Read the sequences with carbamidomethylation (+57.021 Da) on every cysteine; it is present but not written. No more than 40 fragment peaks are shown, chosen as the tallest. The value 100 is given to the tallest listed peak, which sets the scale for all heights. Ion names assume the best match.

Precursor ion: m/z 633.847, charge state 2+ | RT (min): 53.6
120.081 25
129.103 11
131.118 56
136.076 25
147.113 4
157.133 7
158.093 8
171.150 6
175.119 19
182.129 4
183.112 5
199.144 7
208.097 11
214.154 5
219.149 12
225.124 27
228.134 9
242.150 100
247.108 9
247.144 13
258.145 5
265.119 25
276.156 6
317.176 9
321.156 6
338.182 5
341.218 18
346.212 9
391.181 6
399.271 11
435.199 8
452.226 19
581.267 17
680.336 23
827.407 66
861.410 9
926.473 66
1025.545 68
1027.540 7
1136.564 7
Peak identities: [(120.081, "immonium F"), (136.076, "immonium Y"), (158.093, "y1-NH3"), (171.150, "internal-VV-CO"), (175.119, "y1"), (199.144, "internal-VV"), (214.154, "a2"), (219.149, "internal-VF-CO"), (225.124, "b2-NH3"), (228.134, "internal-QV"), (242.150, "b2"), (247.144, "internal-VF"), (321.156, "y2-NH3"), (338.182, "y2"), (341.218, "b3"), (346.212, "internal-VVF"), (435.199, "y3-NH3"), (452.226, "y3"), (581.267, "y4"), (680.336, "y5"), (827.407, "y6"), (926.473, "y7"), (1025.545, "y8"), (1136.564, "y9-NH3")]
Call: LQVVFVENYR
Assignment confidence: 0.99
Other candidates: -
Modifications: none
Calculated mass: 1265.6768 Da
Backbone bonds with an ion: 8 of 9
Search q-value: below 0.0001
Protein: Alpha-1,4 glucan phosphorylase (glgP, A0A0B7H314)
Residues: 617-626
Observed mass: 1265.679 Da
Residues whose order the peaks leave open: L1-Q2

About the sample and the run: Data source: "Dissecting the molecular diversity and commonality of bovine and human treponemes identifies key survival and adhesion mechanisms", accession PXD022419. The sample: material: cell pellet. Protein cleavage by trypsin. The peptides were measured on Q Exactive.